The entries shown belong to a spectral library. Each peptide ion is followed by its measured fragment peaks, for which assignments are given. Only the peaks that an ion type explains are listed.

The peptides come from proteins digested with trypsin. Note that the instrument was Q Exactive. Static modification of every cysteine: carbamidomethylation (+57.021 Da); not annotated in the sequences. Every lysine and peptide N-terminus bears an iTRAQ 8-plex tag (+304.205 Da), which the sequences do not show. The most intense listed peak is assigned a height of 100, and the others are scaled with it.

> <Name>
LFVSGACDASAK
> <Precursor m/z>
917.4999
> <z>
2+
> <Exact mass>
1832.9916
1417.675(13)(y11 isotope) 1416.675(13)(y11) 1269.624(13)(y10) 1170.555(18)(y9)
1154.568(15)(b8) 1083.527(13)(y8) 955.467(6)(y6) 879.511(11)(b6)
808.477(6)(b5) 795.437(4)(y5) 751.461(11)(b4) 733.452(4)(b4-H2O)
680.423(28)(y4) 664.427(35)(b3) 636.433(4)(a3) 609.380(15)(y3)
565.359(61)(b2) 537.363(19)(a2) 522.349(18)(y2) 451.314(34)(y1)
418.292(100)(b1) 390.298(15)(a1) 305.209(24)(tag ion) 133.043(4)(immonium C(cam))
How sure: secure, 99%

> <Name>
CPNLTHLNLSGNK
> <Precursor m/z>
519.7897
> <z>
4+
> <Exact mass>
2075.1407
890.461(16)(b5) 789.418(12)(b4) 676.336(16)(b3) 627.830(38)(b8 2+)
622.378(21)(y3) 570.803(13)(b7 2+) 565.354(13)(y2) 514.266(30)(b6 2+)
505.259(13)(b6-H2O 2+) 465.238(77)(b1) 451.313(65)(y1) 437.239(15)(a1)
365.192(7)(int(HLN)) 305.208(43)(tag ion) 133.043(40)(immonium C(cam)) 110.071(100)(immonium H)
How sure: secure, 99%

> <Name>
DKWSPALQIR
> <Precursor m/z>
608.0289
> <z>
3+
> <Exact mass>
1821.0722
970.541(47)(y8) 784.468(54)(y7) 759.443(55)(b8-NH3 2+) 701.922(17)(y9 2+)
697.436(100)(y6) 647.370(16)(b6 2+) 600.385(12)(y5) 563.325(17)(b4 2+)
554.316(11)(b4-H2O 2+) 426.769(12)(b2 2+) 420.236(89)(b1) 410.240(16)(int(PALQ))
271.176(9)(y2-NH3) 175.119(87)(y1) 169.098(10)(int(PA)) 159.091(26)(immonium W)
158.092(15)(y1-NH3) 101.071(9)(immonium Q)
How sure: secure, 99%

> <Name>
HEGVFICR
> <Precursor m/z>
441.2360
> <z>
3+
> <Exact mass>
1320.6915
880.445(2)(y7) 751.381(15)(y6) 694.371(3)(y5) 595.298(18)(y4)
448.232(7)(y3) 414.271(6)(a1) 335.148(8)(y2) 318.121(12)(y2-NH3)
314.668(10)(b3 2+) 304.165(2)(int(GVF)) 286.157(8)(b2 2+) 221.637(20)(b1 2+)
175.119(11)(y1) 158.092(3)(y1-NH3) 133.043(3)(immonium C(cam)) 112.087(2)(immonium R-NH3)
110.071(100)(immonium H) 102.055(11)(immonium E)
How sure: secure, 99%